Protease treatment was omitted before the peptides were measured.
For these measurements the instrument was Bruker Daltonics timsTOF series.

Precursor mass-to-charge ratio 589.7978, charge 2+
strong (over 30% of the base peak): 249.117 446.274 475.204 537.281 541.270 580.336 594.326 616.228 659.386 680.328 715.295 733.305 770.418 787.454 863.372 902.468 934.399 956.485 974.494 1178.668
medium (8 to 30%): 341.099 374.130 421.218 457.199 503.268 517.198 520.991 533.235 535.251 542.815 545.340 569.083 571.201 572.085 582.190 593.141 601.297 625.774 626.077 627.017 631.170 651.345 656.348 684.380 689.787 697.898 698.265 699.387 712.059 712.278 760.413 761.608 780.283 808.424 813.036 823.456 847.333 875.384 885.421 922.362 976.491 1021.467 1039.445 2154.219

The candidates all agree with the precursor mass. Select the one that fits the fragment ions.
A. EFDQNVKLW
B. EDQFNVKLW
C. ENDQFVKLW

Answer: A, EFDQNVKLW.

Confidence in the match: 0.90
Assignments: 249.12 (a2) | 374.13 (b3-H2O) | 446.27 (y3) | 457.20 (int. DQNV) | 545.34 (y4) | 616.23 (b5-H2O) | 659.39 (y5) | 715.30 (b6-H2O) | 733.31 (b6) | 770.42 (y6-NH3) | 787.45 (y6) | 902.47 (y7) | 956.49 (b8-H2O) | 974.49 (b8)